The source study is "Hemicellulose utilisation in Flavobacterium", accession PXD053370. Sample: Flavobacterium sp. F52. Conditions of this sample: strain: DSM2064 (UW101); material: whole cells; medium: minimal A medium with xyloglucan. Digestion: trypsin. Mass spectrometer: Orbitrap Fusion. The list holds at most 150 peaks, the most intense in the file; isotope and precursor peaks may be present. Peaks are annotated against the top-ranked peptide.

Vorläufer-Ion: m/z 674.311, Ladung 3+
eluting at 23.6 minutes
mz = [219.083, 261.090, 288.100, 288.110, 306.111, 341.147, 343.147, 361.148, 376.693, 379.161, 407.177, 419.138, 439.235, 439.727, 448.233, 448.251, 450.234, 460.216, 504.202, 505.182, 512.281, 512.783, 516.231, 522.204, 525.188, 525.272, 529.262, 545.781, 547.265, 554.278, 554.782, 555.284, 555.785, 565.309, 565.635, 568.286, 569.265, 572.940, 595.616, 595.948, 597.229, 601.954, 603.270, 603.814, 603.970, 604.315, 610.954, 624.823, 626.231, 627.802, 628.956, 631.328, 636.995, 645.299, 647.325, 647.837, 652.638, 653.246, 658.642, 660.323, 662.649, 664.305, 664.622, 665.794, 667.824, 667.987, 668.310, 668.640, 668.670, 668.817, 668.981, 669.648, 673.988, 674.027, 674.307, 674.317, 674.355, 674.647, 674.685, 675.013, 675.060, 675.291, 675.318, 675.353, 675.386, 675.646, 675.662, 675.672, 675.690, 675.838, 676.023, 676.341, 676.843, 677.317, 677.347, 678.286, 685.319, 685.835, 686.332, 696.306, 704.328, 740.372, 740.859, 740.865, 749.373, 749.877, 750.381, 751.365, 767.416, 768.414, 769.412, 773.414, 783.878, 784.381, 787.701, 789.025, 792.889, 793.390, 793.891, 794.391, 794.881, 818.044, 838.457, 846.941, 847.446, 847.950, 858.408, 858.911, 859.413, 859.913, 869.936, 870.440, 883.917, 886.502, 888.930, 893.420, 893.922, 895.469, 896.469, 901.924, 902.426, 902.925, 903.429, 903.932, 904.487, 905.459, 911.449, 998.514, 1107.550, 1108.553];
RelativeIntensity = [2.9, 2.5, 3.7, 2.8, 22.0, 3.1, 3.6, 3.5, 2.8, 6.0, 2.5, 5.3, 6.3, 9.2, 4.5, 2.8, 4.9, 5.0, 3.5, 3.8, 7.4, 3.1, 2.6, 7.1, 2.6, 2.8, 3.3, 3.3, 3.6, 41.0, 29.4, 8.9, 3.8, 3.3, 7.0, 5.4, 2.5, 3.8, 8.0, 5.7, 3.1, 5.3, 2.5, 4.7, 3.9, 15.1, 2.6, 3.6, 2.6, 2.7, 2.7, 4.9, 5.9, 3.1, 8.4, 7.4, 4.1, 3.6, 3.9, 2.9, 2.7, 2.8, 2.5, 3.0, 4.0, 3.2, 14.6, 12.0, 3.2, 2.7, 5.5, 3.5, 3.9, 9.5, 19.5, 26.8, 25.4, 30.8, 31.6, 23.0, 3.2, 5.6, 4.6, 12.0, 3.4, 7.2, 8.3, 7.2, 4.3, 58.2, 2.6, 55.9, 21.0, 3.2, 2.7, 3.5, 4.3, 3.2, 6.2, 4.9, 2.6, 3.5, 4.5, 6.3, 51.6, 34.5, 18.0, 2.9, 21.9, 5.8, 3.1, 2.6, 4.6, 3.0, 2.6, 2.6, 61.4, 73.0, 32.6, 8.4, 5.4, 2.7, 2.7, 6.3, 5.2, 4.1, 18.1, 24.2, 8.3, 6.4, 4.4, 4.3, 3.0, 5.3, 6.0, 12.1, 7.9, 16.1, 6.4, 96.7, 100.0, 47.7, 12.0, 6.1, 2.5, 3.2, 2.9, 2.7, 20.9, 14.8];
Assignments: 767.416 [y6]; 895.469 [y7 +Q]; 1107.550 [y9 +PD]; 554.278 [y9²⁺]; 603.814 [y10²⁺ +V]; 647.325 [y11²⁺ +S]; 749.373 [y13²⁺ +FG]; 792.889 [y14²⁺ +S]; 858.408 [y15²⁺ +M]; 901.924 [y16²⁺ +S]; 645.299 [y17³⁺ +M]; 306.111 [b3 +SMS]; 439.235 [y7-H2O²⁺]; 439.727 [y7-NH3²⁺]; 740.372 [y13-H2O²⁺]; 740.865 [y13-NH3²⁺]; 783.878 [y14-H2O²⁺]; 288.100 [b3-H2O]; 419.138 [b4-H2O]; 668.310 [precursor-H2O³⁺]; 674.307 [precursor³⁺]; 341.147 [PDQ internal]; 379.161 [SFGS internal]; 554.782 [y9²⁺ M+1]; 555.284 [y9²⁺ M+2]; 555.785 [y9²⁺ M+3]; 668.640 [precursor-H2O³⁺ M+1]; 668.981 [precursor-H2O³⁺ M+2]; 674.647 [precursor³⁺ M+1]; 749.877 [y13²⁺ M+1]; 750.381 [y13²⁺ M+2]; 768.414 [y6 M+1]; 769.412 [y6 M+2]; 784.381 [y14-H2O²⁺ M+1]; 793.390 [y14²⁺ M+1]; 793.891 [y14²⁺ M+2]; 794.391 [y14²⁺ M+3]; 858.911 [y15²⁺ M+1]; 859.413 [y15²⁺ M+2]; 859.913 [y15²⁺ M+3]; 896.469 [y7 M+1]; 902.426 [y16²⁺ M+1]; 902.925 [y16²⁺ M+2]; 903.429 [y16²⁺ M+3]; 1108.553 [y9 M+1]
Assignment: SMSMSFGSVPDQPETHRK (prob. 99%)
Modified residues: none
Calculated mass: 2019.9142 Da
Share of listed intensity explained: 58%
Cleavages seen: 10 of 17
Measured neutral mass: 2019.911 Da